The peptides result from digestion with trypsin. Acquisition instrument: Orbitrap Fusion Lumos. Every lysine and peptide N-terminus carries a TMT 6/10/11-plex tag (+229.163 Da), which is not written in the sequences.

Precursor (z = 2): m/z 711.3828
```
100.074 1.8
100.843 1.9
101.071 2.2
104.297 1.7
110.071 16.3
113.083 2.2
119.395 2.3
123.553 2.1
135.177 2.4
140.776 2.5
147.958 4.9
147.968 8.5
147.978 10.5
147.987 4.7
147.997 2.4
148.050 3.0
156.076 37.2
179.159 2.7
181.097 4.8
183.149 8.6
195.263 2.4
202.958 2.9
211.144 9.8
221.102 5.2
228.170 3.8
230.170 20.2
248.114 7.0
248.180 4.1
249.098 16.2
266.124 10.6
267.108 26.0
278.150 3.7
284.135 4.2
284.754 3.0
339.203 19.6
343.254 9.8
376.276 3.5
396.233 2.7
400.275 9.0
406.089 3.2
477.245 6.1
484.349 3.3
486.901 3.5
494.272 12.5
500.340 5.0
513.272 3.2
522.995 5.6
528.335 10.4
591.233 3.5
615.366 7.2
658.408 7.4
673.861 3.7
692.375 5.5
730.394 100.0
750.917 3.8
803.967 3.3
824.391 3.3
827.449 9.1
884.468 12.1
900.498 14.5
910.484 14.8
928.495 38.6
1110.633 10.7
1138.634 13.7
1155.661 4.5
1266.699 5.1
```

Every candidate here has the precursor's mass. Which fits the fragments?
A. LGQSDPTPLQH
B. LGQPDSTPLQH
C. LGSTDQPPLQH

Answer: A
b and y ions with a match: 13 for A, 10 for B and 8 for C.

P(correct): 99%
Fragment annotation: 730.394 b5, 928.495 b7, 156.076 y1, 267.108 y2-NH3, 230.170 cleaved tag, 339.203 int(PLQ), 110.071 Imm-H, 910.484 b7-H2O, 900.498 a7, 1138.634 b9, 494.272 y4, 1110.633 a9, 266.124 y2-H2O, 528.335 b3, 343.254 b1, 211.144 int(PL), 827.449 b6, 400.275 b2, 183.149 int(PL-CO), 615.366 b4, 477.245 y4-NH3, 692.375 y6, 1266.699 b10, 500.340 a3, 284.135 y2, 101.071 Imm-Q